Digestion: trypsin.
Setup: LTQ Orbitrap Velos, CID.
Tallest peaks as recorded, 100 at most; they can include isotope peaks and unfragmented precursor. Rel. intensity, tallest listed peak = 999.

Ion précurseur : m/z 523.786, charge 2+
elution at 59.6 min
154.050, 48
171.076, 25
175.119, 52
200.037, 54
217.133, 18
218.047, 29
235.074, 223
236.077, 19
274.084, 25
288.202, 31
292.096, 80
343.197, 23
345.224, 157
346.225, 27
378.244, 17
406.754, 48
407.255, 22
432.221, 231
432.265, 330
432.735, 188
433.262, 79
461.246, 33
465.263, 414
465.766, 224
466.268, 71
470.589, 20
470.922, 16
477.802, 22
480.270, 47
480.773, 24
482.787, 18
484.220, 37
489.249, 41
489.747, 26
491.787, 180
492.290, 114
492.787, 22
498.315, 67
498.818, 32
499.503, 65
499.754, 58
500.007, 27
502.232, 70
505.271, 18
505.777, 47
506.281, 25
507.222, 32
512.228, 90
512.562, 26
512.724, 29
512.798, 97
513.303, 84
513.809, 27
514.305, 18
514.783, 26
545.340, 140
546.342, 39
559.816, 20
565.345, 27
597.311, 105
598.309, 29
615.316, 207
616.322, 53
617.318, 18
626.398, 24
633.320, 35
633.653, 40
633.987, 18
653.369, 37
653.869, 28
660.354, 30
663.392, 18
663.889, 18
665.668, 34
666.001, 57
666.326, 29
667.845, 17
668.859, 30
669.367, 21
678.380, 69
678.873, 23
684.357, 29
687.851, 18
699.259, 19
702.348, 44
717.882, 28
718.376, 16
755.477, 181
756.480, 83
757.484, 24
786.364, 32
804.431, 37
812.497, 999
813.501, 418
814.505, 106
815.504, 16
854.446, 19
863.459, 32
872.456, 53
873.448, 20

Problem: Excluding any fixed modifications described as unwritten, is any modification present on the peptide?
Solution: Yes, it is modified: oxidation on M2.

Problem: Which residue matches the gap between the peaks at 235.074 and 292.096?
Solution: They sit 57.022 apart, and that matches glycine (G) (residue mass 57.021).

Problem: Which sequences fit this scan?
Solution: SM(+15.99)GPLLSGIR
How sure: high, 99%

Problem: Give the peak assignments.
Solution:
175.119 y1+
288.202 y2+
345.224 y3+
545.340 y5+
755.477 y7+
378.244 y7++
812.497 y8+
406.754 y8++
480.270 y9++
235.074 b2+
292.096 b3+
502.232 b5+
615.316 b6+
702.348 b7+
872.456 b9+
171.076 b2-CH4SO+
274.084 b3-H2O+
484.220 b5-H2O+
597.311 b6-H2O+
854.446 b9-H2O+
491.787 precursor-CH4SO++
514.783 precursor-H2O++
236.077 b2+ M+1
346.225 y3+ M+1
407.255 y8++ M+1
480.773 y9++ M+1
492.290 precursor-CH4SO++ M+1
492.787 precursor-CH4SO++ M+2
546.342 y5+ M+1
598.309 b6-H2O+ M+1
616.322 b6+ M+1
756.480 y7+ M+1
757.484 y7+ M+2
813.501 y8+ M+1
814.505 y8+ M+2
815.504 y8+ M+3